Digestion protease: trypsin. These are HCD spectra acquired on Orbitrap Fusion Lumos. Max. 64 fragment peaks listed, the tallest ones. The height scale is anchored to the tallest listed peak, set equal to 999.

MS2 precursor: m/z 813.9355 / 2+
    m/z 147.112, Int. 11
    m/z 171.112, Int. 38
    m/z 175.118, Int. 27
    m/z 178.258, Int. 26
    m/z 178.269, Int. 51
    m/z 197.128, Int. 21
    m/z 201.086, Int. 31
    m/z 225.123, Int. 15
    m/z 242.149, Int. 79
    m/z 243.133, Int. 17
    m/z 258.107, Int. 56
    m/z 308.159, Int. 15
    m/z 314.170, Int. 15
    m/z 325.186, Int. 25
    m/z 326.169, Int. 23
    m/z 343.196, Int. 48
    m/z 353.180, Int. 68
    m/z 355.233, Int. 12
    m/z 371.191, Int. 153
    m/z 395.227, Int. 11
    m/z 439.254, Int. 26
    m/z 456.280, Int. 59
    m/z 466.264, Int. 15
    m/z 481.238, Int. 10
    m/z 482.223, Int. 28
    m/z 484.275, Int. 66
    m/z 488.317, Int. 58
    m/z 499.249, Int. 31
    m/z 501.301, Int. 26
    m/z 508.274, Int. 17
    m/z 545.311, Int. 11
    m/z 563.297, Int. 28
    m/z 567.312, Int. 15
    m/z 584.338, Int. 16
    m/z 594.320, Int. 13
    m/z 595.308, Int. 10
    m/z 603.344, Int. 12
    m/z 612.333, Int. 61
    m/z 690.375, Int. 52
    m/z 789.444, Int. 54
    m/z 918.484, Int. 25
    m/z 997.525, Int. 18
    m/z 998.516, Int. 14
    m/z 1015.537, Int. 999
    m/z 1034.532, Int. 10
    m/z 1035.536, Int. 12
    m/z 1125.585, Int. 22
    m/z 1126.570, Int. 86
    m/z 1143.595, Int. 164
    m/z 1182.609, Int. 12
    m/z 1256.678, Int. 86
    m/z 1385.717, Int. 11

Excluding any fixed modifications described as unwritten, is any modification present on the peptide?
No modification to report.

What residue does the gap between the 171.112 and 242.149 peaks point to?
Difference 71.037, in line with alanine (A) (residue mass 71.037).

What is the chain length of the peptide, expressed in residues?
Residues: 15.

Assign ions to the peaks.
y1 = 175.118, y4 = 488.317, y5 = 603.344, y6 = 690.375, y7 = 789.444, y7²⁺ = 395.227, y8 = 918.484, y9 = 1015.537, y9²⁺ = 508.274, y10 = 1143.595, y11 = 1256.678, y12 = 1385.717, b2 = 171.112, b3 = 242.149, b4 = 371.191, b5 = 484.275, b6 = 612.333, y9-H2O = 997.525, y9-NH3 = 998.516, y10-H2O = 1125.585, y10-NH3 = 1126.570, y10-H2O²⁺ = 563.297, b4-H2O = 353.180, b5-H2O = 466.264, b6-H2O = 594.320, b6-NH3 = 595.308, a4 = 343.196, a5 = 456.280, a6 = 584.338, internal-AE = 201.086, internal-EL-H2O = 225.123, internal-EL = 243.133, internal-GAE = 258.107, internal-PEV-H2O = 308.159, internal-AEL = 314.170, internal-PEV = 326.169

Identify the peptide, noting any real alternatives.
LGAELQPEVSDTVLR (prob. 99%)

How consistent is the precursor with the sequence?
Computed m/z 813.9385, giving -3.7 ppm error.

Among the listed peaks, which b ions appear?
b2, b3, b4, b5 and b6.

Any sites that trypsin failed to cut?
There are none.

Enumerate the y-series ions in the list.
y1, y4, y5, y6, y7, y8, y9, y10, y11 and y12.